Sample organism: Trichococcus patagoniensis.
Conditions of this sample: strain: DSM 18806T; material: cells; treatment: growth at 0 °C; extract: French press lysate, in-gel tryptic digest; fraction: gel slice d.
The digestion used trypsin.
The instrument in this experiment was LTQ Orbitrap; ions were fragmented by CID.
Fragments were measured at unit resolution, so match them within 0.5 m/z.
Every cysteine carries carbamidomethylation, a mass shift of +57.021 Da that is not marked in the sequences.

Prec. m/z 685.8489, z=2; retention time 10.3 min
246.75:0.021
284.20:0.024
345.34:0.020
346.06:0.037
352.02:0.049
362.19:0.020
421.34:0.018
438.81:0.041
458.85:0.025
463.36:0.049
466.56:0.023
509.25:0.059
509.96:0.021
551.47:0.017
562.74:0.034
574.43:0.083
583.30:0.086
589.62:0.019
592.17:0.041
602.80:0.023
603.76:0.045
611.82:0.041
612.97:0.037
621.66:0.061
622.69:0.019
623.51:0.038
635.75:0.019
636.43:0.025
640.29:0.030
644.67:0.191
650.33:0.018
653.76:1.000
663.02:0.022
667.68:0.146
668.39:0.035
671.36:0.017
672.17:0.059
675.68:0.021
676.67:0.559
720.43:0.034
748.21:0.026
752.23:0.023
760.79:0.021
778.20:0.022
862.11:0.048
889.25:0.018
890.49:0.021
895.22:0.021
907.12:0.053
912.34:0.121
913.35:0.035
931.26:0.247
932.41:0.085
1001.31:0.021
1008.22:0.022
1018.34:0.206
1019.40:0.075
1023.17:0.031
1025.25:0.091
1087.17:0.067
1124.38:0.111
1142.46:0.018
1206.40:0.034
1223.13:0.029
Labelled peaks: 509.25 = y4, 752.23 = y6 +EN, 912.34 = y7 +C, 1025.25 = y8 +I, 1124.38 = y9 +V, 562.74 = y9++, 346.06 = b3 +VM[Oxidation]V, 748.21 = b6 +ICE, 862.11 = b7 +N, 895.22 = y7-NH3, 1008.22 = y8-NH3, 1206.40 = b10-H2O, 931.26 = a8, 676.67 = prec-H2O++, 913.35 = y7 isotope
Best match: VM[Oxidation]VICENPKHK [99%]
Mods: oxidation on M2; Calculated monoisotopic mass: 1369.6846 Da; Mass error: -1.0 ppm; Bond coverage: 6 of 10; Protein: Large ribosomal subunit protein bL36 (rpmJ, A0A2T5IP80); Organism: Trichococcus patagoniensis; Order not fixed by the main ion series: V1-M2, P8-K11